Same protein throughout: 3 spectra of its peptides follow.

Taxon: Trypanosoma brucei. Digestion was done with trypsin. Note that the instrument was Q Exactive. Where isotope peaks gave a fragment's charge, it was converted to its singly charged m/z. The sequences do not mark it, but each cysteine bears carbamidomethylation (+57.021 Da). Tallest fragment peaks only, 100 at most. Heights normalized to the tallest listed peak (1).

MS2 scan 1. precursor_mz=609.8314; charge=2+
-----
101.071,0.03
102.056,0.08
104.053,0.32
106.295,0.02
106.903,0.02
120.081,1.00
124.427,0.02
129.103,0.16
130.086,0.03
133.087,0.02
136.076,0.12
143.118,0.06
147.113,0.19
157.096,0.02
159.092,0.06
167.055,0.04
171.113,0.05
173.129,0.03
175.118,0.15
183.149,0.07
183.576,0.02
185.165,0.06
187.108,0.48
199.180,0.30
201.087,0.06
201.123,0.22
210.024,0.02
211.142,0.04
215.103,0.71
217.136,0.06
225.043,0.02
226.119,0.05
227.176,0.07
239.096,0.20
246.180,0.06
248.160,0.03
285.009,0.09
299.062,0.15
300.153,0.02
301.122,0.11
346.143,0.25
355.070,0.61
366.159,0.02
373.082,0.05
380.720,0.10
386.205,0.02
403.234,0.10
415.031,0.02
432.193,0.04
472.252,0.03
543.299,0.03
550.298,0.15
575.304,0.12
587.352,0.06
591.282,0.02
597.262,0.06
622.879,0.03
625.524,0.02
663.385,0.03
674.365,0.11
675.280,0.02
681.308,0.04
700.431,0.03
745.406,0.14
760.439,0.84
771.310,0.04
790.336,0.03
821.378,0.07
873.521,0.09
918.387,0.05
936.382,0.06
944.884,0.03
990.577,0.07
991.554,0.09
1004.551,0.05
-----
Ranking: {"DVMLPLFNAAK": "99%"}
Matched peaks:
104.053 → immonium M
120.081 → immonium F
129.103 → y1-H2O
130.086 → y1-NH3
147.113 → y1
183.149 → internal LP-CO
187.108 → a2
201.123 → y2-NH3
211.142 → internal LP
215.103 → b2
346.143 → b3
380.720 → y7(2+)
386.205 → y4-NH3
403.234 → y4
550.298 → y5
663.385 → y6
760.439 → y7
873.521 → y8
1004.551 → y9

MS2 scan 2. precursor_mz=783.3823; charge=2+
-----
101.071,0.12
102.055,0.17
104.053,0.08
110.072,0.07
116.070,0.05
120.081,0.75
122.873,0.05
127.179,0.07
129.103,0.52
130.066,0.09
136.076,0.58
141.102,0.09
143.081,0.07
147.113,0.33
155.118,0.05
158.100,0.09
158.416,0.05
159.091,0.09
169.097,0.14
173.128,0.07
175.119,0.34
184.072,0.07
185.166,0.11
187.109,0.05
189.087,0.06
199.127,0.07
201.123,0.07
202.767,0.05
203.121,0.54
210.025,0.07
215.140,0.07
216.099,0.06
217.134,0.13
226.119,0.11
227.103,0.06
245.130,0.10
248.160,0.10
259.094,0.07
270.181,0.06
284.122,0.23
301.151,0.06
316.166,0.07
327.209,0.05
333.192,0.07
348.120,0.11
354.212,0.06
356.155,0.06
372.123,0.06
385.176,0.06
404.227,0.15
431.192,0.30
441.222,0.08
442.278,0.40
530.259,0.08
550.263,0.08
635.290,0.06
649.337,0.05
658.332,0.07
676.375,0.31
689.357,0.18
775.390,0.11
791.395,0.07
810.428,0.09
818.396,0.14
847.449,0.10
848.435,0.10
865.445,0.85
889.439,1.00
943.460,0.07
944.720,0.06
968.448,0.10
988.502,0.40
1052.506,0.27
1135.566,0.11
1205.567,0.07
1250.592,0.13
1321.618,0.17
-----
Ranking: {"FPADFVAEGLDQTR": "99%"}
Matched peaks:
101.071 → immonium Q
102.055 → immonium E
120.081 → immonium F
175.119 → y1
217.134 → a2
245.130 → b2
284.122 → internal PAD
316.166 → b3
404.227 → y3
431.192 → b4
530.259 → internal PADFV
689.357 → y6
818.396 → y7
889.439 → y8
988.502 → y9
1135.566 → y10
1250.592 → y11
1321.618 → y12

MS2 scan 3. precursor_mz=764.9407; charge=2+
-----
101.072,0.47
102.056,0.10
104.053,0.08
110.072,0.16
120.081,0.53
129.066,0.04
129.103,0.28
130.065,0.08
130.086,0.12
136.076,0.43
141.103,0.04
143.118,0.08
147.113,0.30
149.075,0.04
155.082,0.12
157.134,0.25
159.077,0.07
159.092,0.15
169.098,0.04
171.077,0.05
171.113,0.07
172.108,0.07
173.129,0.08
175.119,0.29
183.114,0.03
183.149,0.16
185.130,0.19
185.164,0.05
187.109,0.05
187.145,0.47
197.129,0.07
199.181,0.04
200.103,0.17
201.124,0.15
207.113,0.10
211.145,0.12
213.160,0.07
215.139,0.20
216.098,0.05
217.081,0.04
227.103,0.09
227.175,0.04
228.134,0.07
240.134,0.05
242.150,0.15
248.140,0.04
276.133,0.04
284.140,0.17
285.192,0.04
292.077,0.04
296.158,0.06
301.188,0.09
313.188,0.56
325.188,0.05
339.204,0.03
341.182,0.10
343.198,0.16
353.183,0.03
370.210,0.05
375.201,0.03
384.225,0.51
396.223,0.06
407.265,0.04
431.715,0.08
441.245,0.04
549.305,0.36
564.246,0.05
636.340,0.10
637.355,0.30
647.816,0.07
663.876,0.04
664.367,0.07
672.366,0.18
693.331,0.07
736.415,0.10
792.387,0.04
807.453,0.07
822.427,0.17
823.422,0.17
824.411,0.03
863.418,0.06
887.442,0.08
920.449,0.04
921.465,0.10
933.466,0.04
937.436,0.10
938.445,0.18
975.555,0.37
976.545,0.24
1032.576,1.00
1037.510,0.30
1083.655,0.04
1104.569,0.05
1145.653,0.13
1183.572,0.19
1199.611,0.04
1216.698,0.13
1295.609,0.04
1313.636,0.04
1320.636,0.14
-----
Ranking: {"AIQALGPAAVTEFLK": "99%"}
Matched peaks:
101.072 → immonium Q
102.056 → immonium E
120.081 → immonium F
129.103 → y1-H2O
130.086 → y1-NH3
147.113 → y1
157.134 → a2
185.130 → b2
240.134 → internal PAA
242.150 → internal ALG
285.192 → a3
296.158 → b3-NH3
313.188 → b3
339.204 → internal ALGP
343.198 → internal AAVT
370.210 → internal QALG
384.225 → b4
407.265 → y3
637.355 → y5
663.876 → y13-H2O(2+)
664.367 → y13-NH3(2+)
736.415 → y6
807.453 → y7
975.555 → y9
976.545 → b11-NH3
1032.576 → y10
1145.653 → y11
1216.698 → y12

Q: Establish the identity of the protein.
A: isoleucine--tRNA ligase (Tb10.6k15.1220, Q38A55).

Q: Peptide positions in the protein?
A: FPADFVAEGLDQTR (633-646), DVMLPLFNAAK (732-742), AIQALGPAAVTEFLK (985-999).

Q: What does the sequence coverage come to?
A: That is 40 of 1143 residues, so 3%.